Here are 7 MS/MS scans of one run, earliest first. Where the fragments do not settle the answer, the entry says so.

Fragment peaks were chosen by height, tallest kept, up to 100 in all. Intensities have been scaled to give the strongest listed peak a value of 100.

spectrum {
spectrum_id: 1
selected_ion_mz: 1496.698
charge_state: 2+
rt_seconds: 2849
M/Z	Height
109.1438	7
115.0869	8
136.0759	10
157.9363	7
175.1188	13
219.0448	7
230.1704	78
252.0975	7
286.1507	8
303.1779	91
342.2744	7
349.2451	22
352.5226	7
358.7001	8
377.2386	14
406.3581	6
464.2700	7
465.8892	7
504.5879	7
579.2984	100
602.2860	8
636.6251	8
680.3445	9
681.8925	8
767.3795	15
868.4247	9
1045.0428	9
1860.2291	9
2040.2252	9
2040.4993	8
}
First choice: [TMT6plex]-FSDTSTPQNTGYLC[Carbamidomethyl]EASTLSPSDQR selected as M+1
Confidence in the match: 0.90
Theoretical neutral mass: 2990.3766 Da | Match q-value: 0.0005
Explained peaks:
* 579.2984 = b3
* 303.1779 = y2
* 230.1704 = tag ion
* 349.2451 = a1
* 767.3795 = b5
* 377.2386 = b1
* 175.1188 = y1
* 136.0759 = imm. Y
* 868.4247 = b6
* 680.3445 = b4
* 286.1507 = y2-NH3
* 602.2860 = y5
* 464.2700 = b2

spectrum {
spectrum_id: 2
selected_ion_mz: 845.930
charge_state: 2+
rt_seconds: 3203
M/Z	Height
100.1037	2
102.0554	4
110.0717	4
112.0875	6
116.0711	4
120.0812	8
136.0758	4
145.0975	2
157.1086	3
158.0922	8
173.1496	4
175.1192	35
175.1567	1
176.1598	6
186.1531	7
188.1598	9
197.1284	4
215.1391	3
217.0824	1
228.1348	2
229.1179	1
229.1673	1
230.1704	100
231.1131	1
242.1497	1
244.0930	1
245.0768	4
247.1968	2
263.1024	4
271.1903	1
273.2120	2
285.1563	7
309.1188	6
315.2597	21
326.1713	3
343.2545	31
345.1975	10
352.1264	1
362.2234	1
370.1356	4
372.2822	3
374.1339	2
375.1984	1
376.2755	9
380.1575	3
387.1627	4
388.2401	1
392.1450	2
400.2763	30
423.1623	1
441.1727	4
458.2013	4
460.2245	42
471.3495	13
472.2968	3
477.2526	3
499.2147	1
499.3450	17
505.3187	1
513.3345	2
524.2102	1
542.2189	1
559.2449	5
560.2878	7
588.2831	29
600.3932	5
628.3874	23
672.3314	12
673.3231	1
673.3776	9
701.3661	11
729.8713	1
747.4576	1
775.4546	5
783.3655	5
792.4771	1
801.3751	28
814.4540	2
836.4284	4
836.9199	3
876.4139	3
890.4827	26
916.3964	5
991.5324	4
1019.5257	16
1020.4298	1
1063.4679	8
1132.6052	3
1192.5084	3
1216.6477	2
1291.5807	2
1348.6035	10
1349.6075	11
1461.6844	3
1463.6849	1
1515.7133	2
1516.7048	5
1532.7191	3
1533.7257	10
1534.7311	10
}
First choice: [TMT6plex]-LGVEFDEITAD[Dehydrated]DR
Confidence in the match: 0.60
Other candidates: [TMT6plex]-LGVEFDEITADD[Dehydrated]R (confidence 0.25)
The site of the modification is ambiguous.
Explained peaks (best match):
* 230.1704 = tag ion
* 175.1192 = y1
* 343.2545 = b1
* 400.2763 = b2
* 801.3751 = y7
* 890.4827 = b6
* 628.3874 = b4
* 315.2597 = a1
* 499.3450 = b3
* 1019.5257 = b7
* 471.3495 = a3
* 672.3314 = y6
* 1349.6075 = y12 iso1
* 1348.6035 = y12
* 1063.4679 = y9
* 158.0922 = y1-NH3
* 120.0812 = imm. F
* 112.0875 = imm. R-NH3
* 559.2449 = y5
* 916.3964 = y8
* 783.3655 = y7-H2O
* 775.4546 = b5
* 600.3932 = a4
* 370.1356 = y3-NH3
* 263.1024 = int(FD)
* 197.1284 = int(IT-H2O)
* 102.0554 = imm. E
* 245.0768 = int(DE)
* 441.1727 = y4-NH3
* 458.2013 = y4
* 387.1627 = y3
* 991.5324 = a7
* 836.9199 = prec-H2O^2
* 1192.5084 = y10
* 1132.6052 = b8
* 157.1086 = y1-H2O
* 215.1391 = int(IT)
* 372.2822 = a2
* 392.1450 = int(EFD)
* 1291.5807 = y11
* 374.1339 = int(EFD-H2O)
* 747.4576 = a5
* 217.0824 = int(DE-CO)
* 542.2189 = y5-NH3
* 229.1179 = int(VE)

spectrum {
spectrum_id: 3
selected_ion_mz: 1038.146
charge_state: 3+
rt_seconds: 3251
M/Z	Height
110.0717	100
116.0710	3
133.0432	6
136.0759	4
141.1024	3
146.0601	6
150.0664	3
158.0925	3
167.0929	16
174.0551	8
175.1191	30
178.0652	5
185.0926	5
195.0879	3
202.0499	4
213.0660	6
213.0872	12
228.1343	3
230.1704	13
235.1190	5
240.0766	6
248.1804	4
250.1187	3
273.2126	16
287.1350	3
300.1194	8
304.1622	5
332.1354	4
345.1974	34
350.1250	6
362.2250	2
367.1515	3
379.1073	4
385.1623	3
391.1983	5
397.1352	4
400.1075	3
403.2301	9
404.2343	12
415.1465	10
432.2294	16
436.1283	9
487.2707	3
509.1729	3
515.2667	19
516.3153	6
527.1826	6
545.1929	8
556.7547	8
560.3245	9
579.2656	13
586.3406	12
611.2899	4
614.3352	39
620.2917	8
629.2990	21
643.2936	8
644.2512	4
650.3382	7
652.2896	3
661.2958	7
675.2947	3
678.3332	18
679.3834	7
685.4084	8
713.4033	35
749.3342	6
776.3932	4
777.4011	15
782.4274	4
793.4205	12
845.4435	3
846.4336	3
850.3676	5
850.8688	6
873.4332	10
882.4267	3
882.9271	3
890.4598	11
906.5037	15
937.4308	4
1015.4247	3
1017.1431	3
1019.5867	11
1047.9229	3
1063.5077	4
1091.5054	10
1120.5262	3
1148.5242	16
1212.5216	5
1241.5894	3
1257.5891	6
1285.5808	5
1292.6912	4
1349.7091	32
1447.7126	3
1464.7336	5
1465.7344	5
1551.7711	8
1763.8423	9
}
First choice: [TMT6plex]-DSM[Oxidation]VVC[Carbamidomethyl]W[Dioxidation]GHPDSDGGSEIINYIVER
Confidence in the match: 0.90
Theoretical neutral mass: 3111.4117 Da | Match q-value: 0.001
Explained peaks:
* 110.0717 = imm. H
* 614.3352 = b4-CH4SO
* 713.4033 = b5-CH4SO
* 345.1974 = b1
* 1349.7091 = y12
* 175.1191 = y1
* 515.2667 = b3-CH4SO
* 678.3332 = b4
* 1148.5242 = b8-CH4SO
* 432.2294 = b2
* 167.0929 = int(GH-CO)
* 906.5037 = y7
* 777.4011 = b5
* 579.2656 = b3
* 230.1704 = tag ion
* 213.0872 = int(PD)
* 793.4205 = y6
* 404.2343 = a2
* 1019.5867 = y8
* 873.4332 = b6-CH4SO
* 415.1465 = int(PDSD)
* 1091.5054 = b7-CH4SO
* 1763.8423 = y16
* 436.1283 = int(C[Carbamidomethyl]W[Dioxidation]G)
* 403.2301 = y3
* 1551.7711 = y14
* 300.1194 = int(PDS)
* 679.3834 = y5
* 650.3382 = a4
* 516.3153 = y4
* 133.0432 = imm. C(cam)
* 235.1190 = int(HP)
* 304.1622 = y2
* 1465.7344 = y13 iso1
* 185.0926 = int(PD-CO)
* 1285.5808 = b9-CH4SO
* 1212.5216 = b8
* 391.1983 = int(INY)
* 1464.7336 = y13
* 136.0759 = imm. Y
* 937.4308 = b6
* 1292.6912 = y11
* 379.1073 = int(C[Carbamidomethyl]W[Dioxidation])
* 776.3932 = y14^2
* 158.0925 = y1-NH3
* 287.1350 = y2-NH3
* 882.9271 = y16^2 iso1
* 1447.7126 = y13-NH3
* 882.4267 = y16^2
* 228.1343 = int(IN)
* 195.0879 = int(GH)
* 675.2947 = b9^2

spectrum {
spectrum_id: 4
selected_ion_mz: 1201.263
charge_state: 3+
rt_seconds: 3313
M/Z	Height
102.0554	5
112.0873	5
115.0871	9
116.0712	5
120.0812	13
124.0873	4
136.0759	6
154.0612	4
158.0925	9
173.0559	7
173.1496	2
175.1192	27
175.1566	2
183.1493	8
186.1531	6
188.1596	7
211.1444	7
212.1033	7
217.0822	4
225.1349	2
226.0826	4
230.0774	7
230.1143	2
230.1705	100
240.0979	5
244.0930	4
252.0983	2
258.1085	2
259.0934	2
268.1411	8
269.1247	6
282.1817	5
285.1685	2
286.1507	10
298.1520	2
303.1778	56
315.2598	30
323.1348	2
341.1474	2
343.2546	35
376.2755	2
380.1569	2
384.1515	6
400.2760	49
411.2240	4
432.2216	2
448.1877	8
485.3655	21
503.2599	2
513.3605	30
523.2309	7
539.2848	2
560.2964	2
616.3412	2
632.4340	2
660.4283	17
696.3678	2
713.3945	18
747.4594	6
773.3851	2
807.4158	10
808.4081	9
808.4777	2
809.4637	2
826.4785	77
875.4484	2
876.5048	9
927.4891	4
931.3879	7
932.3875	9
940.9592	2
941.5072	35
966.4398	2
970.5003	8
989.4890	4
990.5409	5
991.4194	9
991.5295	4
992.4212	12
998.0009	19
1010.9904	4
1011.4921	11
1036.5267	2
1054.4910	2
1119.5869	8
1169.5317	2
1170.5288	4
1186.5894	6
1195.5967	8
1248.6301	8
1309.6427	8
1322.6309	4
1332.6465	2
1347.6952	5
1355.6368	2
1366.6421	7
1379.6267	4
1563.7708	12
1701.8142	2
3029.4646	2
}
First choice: [TMT6plex]-IGIFSENEEVTDRAYTGREFDDLPLAEQR selected as M+2
Confidence in the match: 0.90
Theoretical neutral mass: 3598.7743 Da | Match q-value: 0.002
Explained peaks:
* 230.1705 = tag ion
* 826.4785 = y7
* 303.1778 = y2
* 400.2760 = b2
* 343.2546 = b1
* 941.5072 = y8
* 315.2598 = a1
* 513.3605 = b3
* 175.1192 = y1
* 485.3655 = a3
* 713.3945 = y6
* 660.4283 = b4
* 120.0812 = imm. F
* 1563.7708 = b12
* 286.1507 = y2-NH3
* 876.5048 = b6
* 158.0925 = y1-NH3
* 1119.5869 = b8
* 183.1493 = int(LP-CO)
* 1248.6301 = b9
* 211.1444 = int(LP)
* 136.0759 = imm. Y
* 747.4594 = b5
* 282.1817 = int(PLA)
* 240.0979 = int(EQ-H2O)
* 112.0873 = imm. R-NH3
* 990.5409 = b7
* 102.0554 = imm. E
* 1347.6952 = b10
* 244.0930 = int(EN)
* 411.2240 = int(PLAE)
* 226.0826 = int(EN-H2O)
* 217.0822 = int(SE)
* 539.2848 = int(PLAEQ)
* 432.2216 = y3
* 632.4340 = a4
* 285.1685 = y2-H2O
* 258.1085 = int(EQ)
* 940.9592 = y16^2
* 808.4777 = y7-H2O
* 1332.6465 = y11
* 616.3412 = y5
* 503.2599 = y4
* 696.3678 = y6-NH3
* 773.3851 = y13^2
* 230.1143 = int(EQ-CO)
* 259.0934 = int(EE)

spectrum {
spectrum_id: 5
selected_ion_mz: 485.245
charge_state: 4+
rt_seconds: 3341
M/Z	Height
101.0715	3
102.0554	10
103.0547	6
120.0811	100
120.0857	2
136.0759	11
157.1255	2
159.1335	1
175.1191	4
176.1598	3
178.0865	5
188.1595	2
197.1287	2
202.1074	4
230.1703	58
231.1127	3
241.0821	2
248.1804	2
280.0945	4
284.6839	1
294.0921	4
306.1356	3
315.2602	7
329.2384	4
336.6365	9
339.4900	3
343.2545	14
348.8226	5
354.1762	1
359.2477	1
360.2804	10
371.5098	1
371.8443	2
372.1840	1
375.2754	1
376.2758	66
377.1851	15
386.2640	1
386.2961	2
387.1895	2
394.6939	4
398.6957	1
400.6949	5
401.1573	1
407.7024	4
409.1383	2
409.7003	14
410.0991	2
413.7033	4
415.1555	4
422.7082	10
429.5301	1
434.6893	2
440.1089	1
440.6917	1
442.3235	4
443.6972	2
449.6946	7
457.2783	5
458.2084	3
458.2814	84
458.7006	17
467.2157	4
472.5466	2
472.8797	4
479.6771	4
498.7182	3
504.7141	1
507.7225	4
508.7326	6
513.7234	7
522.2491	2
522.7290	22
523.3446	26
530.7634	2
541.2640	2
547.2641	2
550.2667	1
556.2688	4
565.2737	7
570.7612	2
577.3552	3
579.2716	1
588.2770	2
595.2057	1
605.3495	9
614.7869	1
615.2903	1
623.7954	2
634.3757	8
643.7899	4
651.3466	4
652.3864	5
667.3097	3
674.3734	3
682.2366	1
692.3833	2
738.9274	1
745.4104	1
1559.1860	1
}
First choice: [TMT6plex]-IDFSADQIEEFK[TMT6plex] with a calcium ion in place of two protons (+37.947 Da) (unlocalised)
Confidence in the match: 0.90
Explained peaks:
* 120.0811 = imm. F
* 458.2814 = b2
* 376.2758 = y1
* 230.1703 = tag ion
* 523.3446 = y2
* 343.2545 = b1
* 102.0554 = imm. E
* 605.3495 = b3
* 634.3757 = y3-H2O
* 315.2602 = a1
* 652.3864 = y3
* 101.0715 = imm. Q
* 577.3552 = a3
* 667.3097 = y9^2
* 674.3734 = b4-H2O
* 623.7954 = y8^2
* 588.2770 = y7^2
* 692.3833 = b4
* 615.2903 = y8-H2O^2 iso1
* 440.1089 = int(SAD[Cation:Ca]Q)
* 579.2716 = y7-H2O^2
* 359.2477 = y1-NH3
* 614.7869 = y8-H2O^2
* 745.4104 = b5-H2O

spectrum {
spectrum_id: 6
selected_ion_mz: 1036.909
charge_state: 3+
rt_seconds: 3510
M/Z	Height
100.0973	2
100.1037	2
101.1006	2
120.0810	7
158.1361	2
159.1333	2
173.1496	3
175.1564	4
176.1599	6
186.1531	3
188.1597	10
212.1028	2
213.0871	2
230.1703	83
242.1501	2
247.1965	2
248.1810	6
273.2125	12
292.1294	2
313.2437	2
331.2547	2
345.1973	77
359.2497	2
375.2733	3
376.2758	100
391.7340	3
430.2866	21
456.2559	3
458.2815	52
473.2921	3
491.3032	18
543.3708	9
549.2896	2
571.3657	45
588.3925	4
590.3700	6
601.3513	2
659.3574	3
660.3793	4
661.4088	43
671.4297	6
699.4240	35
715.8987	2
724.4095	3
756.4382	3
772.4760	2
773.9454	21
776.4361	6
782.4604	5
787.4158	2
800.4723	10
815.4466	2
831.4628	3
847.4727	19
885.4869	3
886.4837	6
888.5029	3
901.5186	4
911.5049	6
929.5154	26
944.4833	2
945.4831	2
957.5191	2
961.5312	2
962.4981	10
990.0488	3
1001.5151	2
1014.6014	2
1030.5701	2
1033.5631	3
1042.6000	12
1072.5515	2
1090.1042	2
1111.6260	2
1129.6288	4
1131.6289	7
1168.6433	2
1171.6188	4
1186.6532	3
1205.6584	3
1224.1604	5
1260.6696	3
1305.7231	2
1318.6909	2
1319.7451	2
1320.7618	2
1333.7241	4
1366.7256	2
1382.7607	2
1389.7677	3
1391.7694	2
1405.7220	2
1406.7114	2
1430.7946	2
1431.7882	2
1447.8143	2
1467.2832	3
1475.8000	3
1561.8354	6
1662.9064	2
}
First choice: [TMT6plex]-DLLQTELSGFLDVQK[TMT6plex]DADAVDK[TMT6plex] selected as M+1
Confidence in the match: 0.99
Theoretical neutral mass: 3106.7006 Da | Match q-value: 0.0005
Explained peaks:
* 376.2758 = y1
* 230.1703 = tag ion
* 345.1973 = b1
* 458.2815 = b2
* 571.3657 = b3
* 661.4088 = y4
* 699.4240 = b4
* 929.5154 = b6
* 773.9454 = y10^2
* 430.2866 = a2
* 847.4727 = y6
* 491.3032 = y2
* 1042.6000 = b7
* 962.4981 = y7
* 800.4723 = b5
* 543.3708 = a3
* 120.0810 = imm. F
* 590.3700 = y3
* 911.5049 = b6-H2O
* 671.4297 = a4
* 776.4361 = y5
* 1561.8354 = b12
* 1224.1604 = b18^2
* 782.4604 = b5-H2O
* 1129.6288 = b8
* 901.5186 = a6
* 1333.7241 = b10
* 660.3793 = y8^2
* 1260.6696 = y19-NH3^2
* 1033.5631 = y15^2
* 831.4628 = y11^2
* 724.4095 = y9^2
* 990.0488 = y14^2
* 659.3574 = int(K[TMT6plex]DAD)
* 1186.6532 = b9
* 473.2921 = y2-H2O
* 1447.8143 = y9
* 242.1501 = int(LQ)
* 1431.7882 = y9-NH3 iso1
* 772.4760 = a5
* 1090.1042 = y16^2
* 715.8987 = y9-NH3^2
* 945.4831 = y7-H2O iso1
* 1168.6433 = b9-H2O
* 1366.7256 = b21^2
* 1030.5701 = prec-H2O^3
* 944.4833 = y7-H2O
* 1305.7231 = a10
* 359.2497 = y1-NH3
* 1111.6260 = b8-H2O
* 961.5312 = y13^2
* 1014.6014 = a7
* 292.1294 = int(SGF)
* 601.3513 = int(QK[TMT6plex]D)
* 1430.7946 = y9-NH3

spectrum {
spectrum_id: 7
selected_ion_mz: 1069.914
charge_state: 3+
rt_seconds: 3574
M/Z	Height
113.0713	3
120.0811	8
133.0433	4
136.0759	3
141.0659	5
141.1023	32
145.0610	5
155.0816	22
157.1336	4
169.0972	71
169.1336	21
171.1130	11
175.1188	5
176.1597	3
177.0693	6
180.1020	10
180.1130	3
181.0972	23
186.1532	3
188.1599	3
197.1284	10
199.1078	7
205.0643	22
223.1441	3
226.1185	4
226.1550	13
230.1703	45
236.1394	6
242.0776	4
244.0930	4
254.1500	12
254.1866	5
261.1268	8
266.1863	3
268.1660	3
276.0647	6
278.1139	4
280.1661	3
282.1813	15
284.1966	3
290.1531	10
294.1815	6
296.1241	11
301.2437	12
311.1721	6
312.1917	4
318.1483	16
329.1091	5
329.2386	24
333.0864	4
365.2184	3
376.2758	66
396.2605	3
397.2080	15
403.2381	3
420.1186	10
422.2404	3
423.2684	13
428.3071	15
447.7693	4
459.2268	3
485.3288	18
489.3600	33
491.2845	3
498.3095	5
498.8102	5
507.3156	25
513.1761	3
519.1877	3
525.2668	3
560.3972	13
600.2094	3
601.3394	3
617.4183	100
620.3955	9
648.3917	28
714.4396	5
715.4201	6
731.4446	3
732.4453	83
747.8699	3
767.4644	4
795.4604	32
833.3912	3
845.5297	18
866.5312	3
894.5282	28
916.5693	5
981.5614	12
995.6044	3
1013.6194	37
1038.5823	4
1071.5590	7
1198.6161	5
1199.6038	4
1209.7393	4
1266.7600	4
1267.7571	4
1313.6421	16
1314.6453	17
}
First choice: [TMT6plex]-VVGYFVSGC[Carbamidomethyl]DPTIM[Oxidation]GIGPVPAIN[Deamidated]GALK[TMT6plex]
Confidence in the match: 0.90
Other candidates: [TMT6plex]-VVGYFVSGC[Carbamidomethyl]DP[Oxidation]TIMGIGPVPAIN[Deamidated]GALK[TMT6plex] (confidence 0.10)
The site of the modification is ambiguous.
Theoretical neutral mass: 3206.7125 Da | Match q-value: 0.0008
Explained peaks (best match):
* 617.4183 = y4
* 732.4453 = y5
* 169.0972 = int(PA)
* 376.2758 = y1
* 230.1703 = tag ion
* 1013.6194 = y8
* 489.3600 = y2
* 795.4604 = b5
* 141.1023 = int(PA-CO)
* 894.5282 = b6
* 648.3917 = b4
* 507.3156 = y8^2
* 329.2386 = b1
* 181.0972 = int(PT-H2O)
* 205.0643 = int(M[Oxidation]G)
* 155.0816 = int(GP)
* 169.1336 = int(PV-CO)
* 485.3288 = b3
* 845.5297 = y6
* 1314.6453 = b10 iso1
* 1313.6421 = b10
* 318.1483 = int(IM[Oxidation]G)
* 397.2080 = int(PAIN[Deamidated])
* 282.1813 = int(PAI)
* 428.3071 = b2
* 560.3972 = y3
* 423.2684 = y6^2
* 301.2437 = a1
* 254.1500 = int(GPV)
* 981.5614 = b7
* 171.1130 = int(GI)
* 420.1186 = int(SGC[Carbamidomethyl]D)
* 197.1284 = int(PV)
* 620.3955 = a4
* 261.1268 = int(IM[Oxidation])
* 120.0811 = imm. F
* 199.1078 = int(PT)
* 715.4201 = y5-NH3
* 276.0647 = int(C[Carbamidomethyl]D)
* 294.1815 = int(PVP)
* 177.0693 = int(M[Oxidation]G-CO)
* 916.5693 = y7
* 145.0610 = int(SG)
* 1198.6161 = b9
* 133.0433 = imm. C(cam)
* 333.0864 = int(GC[Carbamidomethyl]D)
* 1038.5823 = b8
* 767.4644 = a5
* 244.0930 = int(N[Deamidated]GA)
* 1209.7393 = y10
* 1267.7571 = y11 iso1
* 312.1917 = int(PTI)
* 1266.7600 = y11
* 136.0759 = imm. Y
* 459.2268 = int(PTIM[Oxidation])
* 365.2184 = int(PVPA)
* 268.1660 = int(IGP)
* 525.2668 = int(PAIN[Deamidated]GA)
* 866.5312 = a6

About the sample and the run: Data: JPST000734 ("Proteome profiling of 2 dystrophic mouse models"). Sample: Mus musculus. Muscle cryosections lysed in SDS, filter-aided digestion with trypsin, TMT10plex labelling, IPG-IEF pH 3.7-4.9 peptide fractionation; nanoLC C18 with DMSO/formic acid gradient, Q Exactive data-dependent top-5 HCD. Experimental condition: strain: C57BL/6 background; material: tibialis anterior muscle; health: mixed: healthy and Duchenne muscular dystrophy models; time: 80 weeks of age; multiplexed genotypes: wild type, mdx, mdx52 (3 mice each); fraction: IEF fraction 10. Proteins were cut into peptides with trypsin. Mass spectrometer Q Exactive, fragmentation HCD.